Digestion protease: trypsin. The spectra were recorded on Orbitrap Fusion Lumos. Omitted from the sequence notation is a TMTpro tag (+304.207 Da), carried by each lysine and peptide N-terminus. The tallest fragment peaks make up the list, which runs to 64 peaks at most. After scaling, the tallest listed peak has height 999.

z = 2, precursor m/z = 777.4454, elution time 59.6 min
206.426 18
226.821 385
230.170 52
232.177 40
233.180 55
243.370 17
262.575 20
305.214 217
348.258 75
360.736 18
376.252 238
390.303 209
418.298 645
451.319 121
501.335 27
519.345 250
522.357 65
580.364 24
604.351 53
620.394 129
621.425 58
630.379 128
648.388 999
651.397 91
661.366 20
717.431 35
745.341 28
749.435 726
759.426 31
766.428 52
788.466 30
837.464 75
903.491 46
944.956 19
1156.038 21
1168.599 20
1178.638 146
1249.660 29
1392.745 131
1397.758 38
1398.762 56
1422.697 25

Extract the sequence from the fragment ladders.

Since the precursor at m/z 777.4454 has charge 2+, its neutral mass is 1552.876 Da.

y series | from C-terminus | start H2O + H+ (19.018):
y1 451.319: +432.301 = K(+304.21)
y2 580.364: +129.045 = E
y3 651.397: +71.033 = A
y4 766.428: +115.031 = D
y5 837.464: +71.036 = A
y(n) 1178.638: +341.174 = an unassigned stretch
Step from the last y ion to MH+: 375.25 = A with the terminal +304.21

b-ion series, N-terminus onward, starting at 1.007 (a proton):
b1 376.252: +375.245 = A with the terminal +304.21
b3 604.351: +228.099 = a mass that would fit D + L/I, or E + V, or M + P, or N + N
b4 717.431: +113.080 = L/I
b5 788.466: +71.035 = A
b6 903.491: +115.025 = D
Remaining mass between the last b ion and MH+ - H2O: 632.38 = an unassigned stretch

The steps fix A{228.099}LADAEK, where a mass stands for residues that they leave open. Leu and Ile weigh the same, so both are written L.

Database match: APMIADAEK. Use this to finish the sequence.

The gap of 228.099 is PM, calculated 228.093.
The peptide's calculated mass is 1552.878 Da.

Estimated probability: 0.99
Assignments: {"tag ion": 305.21, "a1": 348.26, "b1": 376.25, "y1": 451.32, "y2": 580.36, "b3": 604.35, "y3": 651.40, "b4": 717.43, "y4": 766.43, "b5": 788.47, "y5": 837.46, "b6": 903.49, "y8": 1178.64}